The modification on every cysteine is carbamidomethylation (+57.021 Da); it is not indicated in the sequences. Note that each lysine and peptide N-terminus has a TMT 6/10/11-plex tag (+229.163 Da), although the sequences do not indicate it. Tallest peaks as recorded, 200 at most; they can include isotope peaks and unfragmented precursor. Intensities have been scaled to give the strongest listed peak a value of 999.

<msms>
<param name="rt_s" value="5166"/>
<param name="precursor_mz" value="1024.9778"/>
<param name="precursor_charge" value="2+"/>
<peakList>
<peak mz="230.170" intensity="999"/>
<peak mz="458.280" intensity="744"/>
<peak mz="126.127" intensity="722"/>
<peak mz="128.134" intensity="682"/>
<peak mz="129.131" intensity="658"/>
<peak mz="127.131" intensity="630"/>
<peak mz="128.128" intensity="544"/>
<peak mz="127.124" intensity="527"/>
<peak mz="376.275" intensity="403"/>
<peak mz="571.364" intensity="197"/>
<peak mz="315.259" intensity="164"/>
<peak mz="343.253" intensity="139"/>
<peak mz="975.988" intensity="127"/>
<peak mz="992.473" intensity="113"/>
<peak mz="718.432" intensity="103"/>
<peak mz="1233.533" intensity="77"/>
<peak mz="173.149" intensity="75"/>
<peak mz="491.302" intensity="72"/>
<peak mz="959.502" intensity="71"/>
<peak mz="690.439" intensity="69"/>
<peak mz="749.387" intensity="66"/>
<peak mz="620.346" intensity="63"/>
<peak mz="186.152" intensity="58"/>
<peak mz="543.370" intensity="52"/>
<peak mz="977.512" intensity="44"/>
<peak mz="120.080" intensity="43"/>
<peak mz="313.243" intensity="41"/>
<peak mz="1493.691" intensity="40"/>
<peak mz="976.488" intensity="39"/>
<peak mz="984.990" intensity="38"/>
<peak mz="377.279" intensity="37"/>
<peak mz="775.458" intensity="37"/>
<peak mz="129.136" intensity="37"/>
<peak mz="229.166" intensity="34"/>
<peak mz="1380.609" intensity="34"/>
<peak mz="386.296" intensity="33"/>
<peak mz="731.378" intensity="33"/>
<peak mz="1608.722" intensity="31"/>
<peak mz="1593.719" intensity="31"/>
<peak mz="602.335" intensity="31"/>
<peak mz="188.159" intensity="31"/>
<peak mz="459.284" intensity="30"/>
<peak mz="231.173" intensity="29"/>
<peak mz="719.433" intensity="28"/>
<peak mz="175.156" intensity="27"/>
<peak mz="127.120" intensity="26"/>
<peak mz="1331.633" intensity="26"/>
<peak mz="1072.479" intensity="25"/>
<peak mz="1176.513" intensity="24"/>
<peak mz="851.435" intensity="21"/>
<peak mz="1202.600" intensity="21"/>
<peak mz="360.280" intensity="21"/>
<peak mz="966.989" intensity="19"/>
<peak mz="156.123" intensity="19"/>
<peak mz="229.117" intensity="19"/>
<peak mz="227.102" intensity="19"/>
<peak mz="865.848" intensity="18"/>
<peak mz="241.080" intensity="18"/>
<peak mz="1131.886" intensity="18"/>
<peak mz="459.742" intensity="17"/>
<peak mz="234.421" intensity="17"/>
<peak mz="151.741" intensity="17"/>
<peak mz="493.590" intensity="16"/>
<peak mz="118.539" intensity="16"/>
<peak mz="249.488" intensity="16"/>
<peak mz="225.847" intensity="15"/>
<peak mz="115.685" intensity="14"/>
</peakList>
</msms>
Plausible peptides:
1) IDLFGS[Phospho]DNEEEDK: high
Theoretical neutral mass: 2047.9393 Da; Share of listed intensity explained: 91%; Backbone bonds with an ion: 10 of 12; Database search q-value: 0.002; From protein: Elongation factor 1-delta (EEF1D, P29692); Organism: Homo sapiens
What each peak is: 230.170 intact tag; 458.280 b2; 126.127 reporter ion; 128.134 reporter ion; 129.131 reporter ion; 127.131 reporter ion; 128.128 reporter ion; 127.124 reporter ion; 376.275 y1; 571.364 b3; 315.259 a1; 343.253 b1; 975.988 precursor-H3PO4^2; 992.473 y6; 718.432 b4; 1233.533 y9-H3PO4; 491.302 y2; 959.502 b7-H3PO4; 690.439 a4; 749.387 y4; 620.346 y3; 543.370 a3; 120.080 Imm-F; 1493.691 y11-H3PO4; 976.488 precursor-H3PO4^2 13C; 377.279 y1 13C; 775.458 b5; 129.136 reporter ion; 1380.609 y10-H3PO4; 731.378 y4-H2O; 1608.722 y12-H3PO4; 602.335 y3-H2O; 459.284 b2 13C; 231.173 intact tag 13C; 719.433 b4 13C; 127.120 reporter ion; 1331.633 b10-H3PO4; 1176.513 y8-H3PO4; 229.117 internal DL

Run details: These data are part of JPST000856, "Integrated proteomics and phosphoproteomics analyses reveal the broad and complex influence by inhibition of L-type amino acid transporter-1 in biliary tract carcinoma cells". The sample analysed here came from Homo sapiens. Experimental condition: strain: HuCCT1; material: biliary tract cancer cells; extract: IMAC phosphopeptide enrichment. Cleavage enzyme: trypsin. Instrument for these spectra: Q Exactive.